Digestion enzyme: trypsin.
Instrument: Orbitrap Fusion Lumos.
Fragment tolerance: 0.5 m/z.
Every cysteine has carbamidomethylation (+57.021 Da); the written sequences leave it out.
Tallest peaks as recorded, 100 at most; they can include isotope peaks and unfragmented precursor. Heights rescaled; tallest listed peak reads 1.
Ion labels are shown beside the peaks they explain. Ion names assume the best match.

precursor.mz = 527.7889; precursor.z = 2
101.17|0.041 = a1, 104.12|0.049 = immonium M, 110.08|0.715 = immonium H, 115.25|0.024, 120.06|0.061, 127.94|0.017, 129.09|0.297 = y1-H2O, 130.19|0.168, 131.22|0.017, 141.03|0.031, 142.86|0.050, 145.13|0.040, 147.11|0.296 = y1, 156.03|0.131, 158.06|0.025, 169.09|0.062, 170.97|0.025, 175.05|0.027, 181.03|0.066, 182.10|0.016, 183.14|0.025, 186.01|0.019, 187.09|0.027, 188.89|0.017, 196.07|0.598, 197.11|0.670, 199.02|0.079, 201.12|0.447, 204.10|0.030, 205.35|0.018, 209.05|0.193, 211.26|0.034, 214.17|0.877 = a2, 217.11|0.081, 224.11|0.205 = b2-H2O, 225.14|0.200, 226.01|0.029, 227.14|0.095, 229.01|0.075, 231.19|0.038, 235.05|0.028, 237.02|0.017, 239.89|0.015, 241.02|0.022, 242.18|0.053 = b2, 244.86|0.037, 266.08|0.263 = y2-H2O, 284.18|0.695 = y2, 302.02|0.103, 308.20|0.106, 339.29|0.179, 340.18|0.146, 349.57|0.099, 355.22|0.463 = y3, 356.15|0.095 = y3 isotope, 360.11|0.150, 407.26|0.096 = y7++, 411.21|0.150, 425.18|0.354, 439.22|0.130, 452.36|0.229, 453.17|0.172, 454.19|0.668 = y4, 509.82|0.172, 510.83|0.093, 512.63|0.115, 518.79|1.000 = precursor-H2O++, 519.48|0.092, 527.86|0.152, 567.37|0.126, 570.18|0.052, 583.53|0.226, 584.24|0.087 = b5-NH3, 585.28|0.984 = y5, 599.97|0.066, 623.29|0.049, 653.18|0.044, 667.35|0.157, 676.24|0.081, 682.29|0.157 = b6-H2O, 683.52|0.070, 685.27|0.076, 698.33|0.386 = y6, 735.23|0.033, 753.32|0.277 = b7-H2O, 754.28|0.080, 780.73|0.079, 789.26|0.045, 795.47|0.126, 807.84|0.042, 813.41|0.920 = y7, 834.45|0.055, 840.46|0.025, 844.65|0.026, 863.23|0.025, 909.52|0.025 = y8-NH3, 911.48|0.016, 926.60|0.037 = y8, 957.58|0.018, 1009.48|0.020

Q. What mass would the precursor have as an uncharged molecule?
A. M = (m/z − 1.00728) × 2 = 1053.563 Da.

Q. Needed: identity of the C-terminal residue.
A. K, lysine.

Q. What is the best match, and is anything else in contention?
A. QIDIMVAHK (99%)

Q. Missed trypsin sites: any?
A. No missed cleavages.

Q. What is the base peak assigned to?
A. What appears at m/z 518.79 is precursor-H2O++, namely the whole peptide after loss of water.

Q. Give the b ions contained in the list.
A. b2.

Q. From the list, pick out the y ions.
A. y1, y2, y3, y4, y5, y6, y7 and y8.